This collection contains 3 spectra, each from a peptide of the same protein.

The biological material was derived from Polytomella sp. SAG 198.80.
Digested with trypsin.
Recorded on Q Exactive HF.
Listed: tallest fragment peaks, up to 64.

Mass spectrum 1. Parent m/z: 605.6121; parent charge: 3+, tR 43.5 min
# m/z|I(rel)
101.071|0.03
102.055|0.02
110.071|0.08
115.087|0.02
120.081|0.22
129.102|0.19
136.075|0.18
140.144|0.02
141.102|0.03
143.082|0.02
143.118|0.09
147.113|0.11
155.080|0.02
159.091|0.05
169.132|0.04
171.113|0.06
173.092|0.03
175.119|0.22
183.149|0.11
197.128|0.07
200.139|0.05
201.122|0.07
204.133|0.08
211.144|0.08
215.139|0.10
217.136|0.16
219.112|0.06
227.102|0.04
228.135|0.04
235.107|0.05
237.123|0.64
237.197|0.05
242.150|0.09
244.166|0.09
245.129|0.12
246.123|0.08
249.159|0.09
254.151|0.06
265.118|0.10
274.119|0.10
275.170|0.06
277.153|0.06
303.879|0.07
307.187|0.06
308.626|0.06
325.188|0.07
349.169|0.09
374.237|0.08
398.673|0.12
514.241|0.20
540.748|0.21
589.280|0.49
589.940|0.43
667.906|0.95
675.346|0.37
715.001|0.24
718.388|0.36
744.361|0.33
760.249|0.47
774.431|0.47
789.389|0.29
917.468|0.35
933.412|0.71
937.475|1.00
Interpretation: TYMLEPFFHC[Carbamidomethyl]DGLGK
Posterior probability: 0.98
Next best: nothing close
Interpreted peaks:
Imm-E: 102.06
Imm-H: 110.07
Imm-F: 120.08
y1-H2O: 129.10
Imm-Y: 136.08
y1: 147.11
y2: 204.13
int. GLG: 228.14
a2: 237.12
b2: 265.12
y4: 374.24
y9^2: 540.75
y10^2: 589.28
y8: 933.41

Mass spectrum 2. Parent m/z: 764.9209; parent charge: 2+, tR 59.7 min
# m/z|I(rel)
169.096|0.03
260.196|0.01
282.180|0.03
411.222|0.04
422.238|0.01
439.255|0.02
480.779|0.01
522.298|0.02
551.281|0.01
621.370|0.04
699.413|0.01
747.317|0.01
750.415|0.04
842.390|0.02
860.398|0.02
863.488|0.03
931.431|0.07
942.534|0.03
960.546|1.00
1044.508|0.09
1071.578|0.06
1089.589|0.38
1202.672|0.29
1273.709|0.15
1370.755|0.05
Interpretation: GTPALEPLEVIFSR
Posterior probability: 0.99
Next best: nothing close
Interpreted peaks:
int. PA: 169.10
int. PAL: 282.18
int. PALE: 411.22
b5-H2O: 422.24
int. PLEV: 439.26
y8^2: 480.78
y4: 522.30
b6-H2O: 551.28
y5: 621.37
y6: 750.42
y7: 863.49
y8-H2O: 942.53
y8: 960.55
y9-H2O: 1071.58
y9: 1089.59
y10: 1202.67
y11: 1273.71
y12: 1370.76

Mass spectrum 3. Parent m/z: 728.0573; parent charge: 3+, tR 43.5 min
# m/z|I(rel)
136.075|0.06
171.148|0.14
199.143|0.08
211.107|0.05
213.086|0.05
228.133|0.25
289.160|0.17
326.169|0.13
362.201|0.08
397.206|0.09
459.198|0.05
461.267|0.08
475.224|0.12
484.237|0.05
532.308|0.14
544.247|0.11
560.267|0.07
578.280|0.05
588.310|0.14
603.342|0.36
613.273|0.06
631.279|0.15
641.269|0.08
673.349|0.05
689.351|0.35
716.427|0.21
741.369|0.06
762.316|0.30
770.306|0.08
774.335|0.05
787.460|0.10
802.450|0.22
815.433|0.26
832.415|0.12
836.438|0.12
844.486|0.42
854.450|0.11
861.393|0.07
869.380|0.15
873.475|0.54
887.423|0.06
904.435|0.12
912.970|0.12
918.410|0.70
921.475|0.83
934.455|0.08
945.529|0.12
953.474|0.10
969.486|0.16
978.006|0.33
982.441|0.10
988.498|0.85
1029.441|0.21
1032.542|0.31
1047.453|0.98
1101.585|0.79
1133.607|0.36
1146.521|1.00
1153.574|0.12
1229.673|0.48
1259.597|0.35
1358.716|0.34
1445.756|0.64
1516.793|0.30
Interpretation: VQLPDLASEKLDALTIADNR
Posterior probability: 0.99
Next best: nothing close
Interpreted peaks:
b2-NH3: 211.11
int. PD: 213.09
b2: 228.13
y2: 289.16
int. LPD: 326.17
int. PDLA: 397.21
y4: 475.22
int. PDLAS: 484.24
y5: 588.31
y6: 689.35
y7: 802.45
y15^2: 815.43
y8: 873.48
y17-NH3^2: 912.97
y17^2: 921.48
b9: 953.47
y18^2: 978.01
y9: 988.50
y10: 1101.59
y11: 1229.67
y12: 1358.72
y13: 1445.76
y14: 1516.79
Likely co-fragmented peptide: VVESYGC[Carbamidomethyl]QLVEGVMSHEMK, 3+, precursor 728.00. Ions: b2 199.14, b5 578.28, y5 631.28, y7 861.39, y8 918.41, y9 1047.45, y10 1146.52, y11 1259.60

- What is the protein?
  Small ribosomal subunit protein uS9c (PPAR00522_LOCUS11682, A0A7S0V1V1, Polytomella parva).

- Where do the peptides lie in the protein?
  GTPALEPLEVIFSR (204-217), TYMLEPFFHCDGLGK (298-312), VQLPDLASEKLDALTIADNR (341-360).

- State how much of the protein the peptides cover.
  covered=49; length=381 residues; coverage=13%